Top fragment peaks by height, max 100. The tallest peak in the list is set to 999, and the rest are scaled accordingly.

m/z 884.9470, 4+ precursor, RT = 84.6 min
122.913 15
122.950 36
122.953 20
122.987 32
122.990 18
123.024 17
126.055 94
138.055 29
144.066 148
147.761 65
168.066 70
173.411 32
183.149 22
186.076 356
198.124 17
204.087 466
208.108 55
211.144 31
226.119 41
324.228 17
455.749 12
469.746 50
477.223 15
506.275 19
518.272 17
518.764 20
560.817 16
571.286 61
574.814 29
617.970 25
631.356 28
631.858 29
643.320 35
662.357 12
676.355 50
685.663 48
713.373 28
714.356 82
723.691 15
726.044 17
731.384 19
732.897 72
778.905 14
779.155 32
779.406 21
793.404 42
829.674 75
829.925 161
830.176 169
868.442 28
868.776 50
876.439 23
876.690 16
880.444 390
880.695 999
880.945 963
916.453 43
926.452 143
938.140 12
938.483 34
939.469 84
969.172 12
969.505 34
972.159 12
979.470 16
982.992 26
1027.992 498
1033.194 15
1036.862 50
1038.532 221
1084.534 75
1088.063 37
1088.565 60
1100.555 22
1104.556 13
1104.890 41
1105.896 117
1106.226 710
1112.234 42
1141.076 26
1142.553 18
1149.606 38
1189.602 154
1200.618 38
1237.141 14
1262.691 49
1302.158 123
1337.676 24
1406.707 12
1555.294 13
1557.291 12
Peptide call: QPPVT(+203.08)HAPQPLLPGS(+203.08)VRPLPC(+57.02)GPQEAAC(+57.02)R [30%]
Observed mass: 3535.759 Da
Identified fragments: 198.124 (a2+); 208.108 (b2-H2O+); 226.119 (b2+); 324.228 (internal PLL); 477.223 (y4+); 571.286 (b9-H2O++); 676.355 (b11-H2O++); 685.663 (y17+++); 732.897 (b12-H2O++); 793.404 (y20+++); 868.442 (y22+++); 868.776 (y22+++ 13C); 880.444 (prec-H2O++++); 880.695 (prec-NH3++++); 880.945 (prec-NH3++++ 13C); 916.453 (b7-H2O+); 979.470 (y16++); 1027.992 (y17++); 1084.534 (y18++); 1104.556 (y27+++); 1104.890 (y27+++ 13C); 1141.076 (y19++); 1142.553 (b9-NH3+); 1189.602 (y20++); 1302.158 (y22++); 1337.676 (y23++); 1557.291 (b26-H2O++)

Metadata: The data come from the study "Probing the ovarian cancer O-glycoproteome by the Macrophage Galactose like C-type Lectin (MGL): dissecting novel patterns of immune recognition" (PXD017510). Species: Homo sapiens. Sample conditions: strain: SKOV-3; material: total cell lysate; genotype: COSMC knockout (SimpleCell); medium: McCoy's 5a with 10% fetal calf serum; health: ovarian cancer; extract: VVA lectin weak affinity chromatography Tn-glycopeptide enrichment. Peptides were generated by digestion with trypsin. Run on Orbitrap Fusion, fragmented with HCD.